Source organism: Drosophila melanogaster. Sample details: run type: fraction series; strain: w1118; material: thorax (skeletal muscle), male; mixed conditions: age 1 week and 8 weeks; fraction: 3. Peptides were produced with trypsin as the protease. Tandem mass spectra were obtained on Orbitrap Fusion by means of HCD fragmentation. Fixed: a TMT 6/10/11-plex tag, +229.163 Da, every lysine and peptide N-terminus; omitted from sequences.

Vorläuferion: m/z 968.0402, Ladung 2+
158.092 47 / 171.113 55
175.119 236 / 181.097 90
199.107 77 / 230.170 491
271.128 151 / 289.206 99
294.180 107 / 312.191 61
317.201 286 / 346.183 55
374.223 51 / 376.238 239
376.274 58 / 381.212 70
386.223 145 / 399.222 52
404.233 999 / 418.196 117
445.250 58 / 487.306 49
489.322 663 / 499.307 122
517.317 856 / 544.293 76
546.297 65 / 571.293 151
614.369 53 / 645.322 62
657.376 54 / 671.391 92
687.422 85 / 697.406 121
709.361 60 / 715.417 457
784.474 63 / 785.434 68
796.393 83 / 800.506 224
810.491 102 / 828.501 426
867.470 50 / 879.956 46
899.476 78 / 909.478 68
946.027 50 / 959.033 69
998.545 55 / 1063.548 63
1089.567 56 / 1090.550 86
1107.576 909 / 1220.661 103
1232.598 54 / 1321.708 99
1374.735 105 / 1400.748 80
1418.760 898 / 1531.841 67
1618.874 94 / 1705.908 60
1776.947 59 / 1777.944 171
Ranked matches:
  SSLPTIPTISYTVGNR, 0.99
Modified residues: only the fixed ones | Theoretical neutral mass: 1934.0676 Da | Precursor error: -0.9 ppm | Observed mass: 1934.066 Da
Peak identities: 158.09: y1-NH3, 171.11: internal PT-CO, 175.12: y1, 181.10: internal PT-H2O, 199.11: internal PT, 230.17: cleaved tag, 289.21: a1, 294.18: internal LPT-H2O, 312.19: internal LPT, 317.20: b1, 346.18: y3, 376.24: a2, 386.22: b2-H2O, 399.22: internal SLPT, 404.23: b2, 445.25: y4, 489.32: a3, 499.31: b3-H2O, 517.32: b3, 546.30: y5, 614.37: b4, 687.42: a5, 697.41: b5-H2O, 709.36: y6, 715.42: b5, 796.39: y7, 800.51: a6, 810.49: b6-H2O, 828.50: b6, 909.48: y8, 959.03: parent-H2O++, 1089.57: y10-H2O, 1090.55: y10-NH3, 1107.58: y10, 1220.66: y11, 1321.71: y12, 1400.75: y13-H2O, 1418.76: y13, 1531.84: y14, 1618.87: y15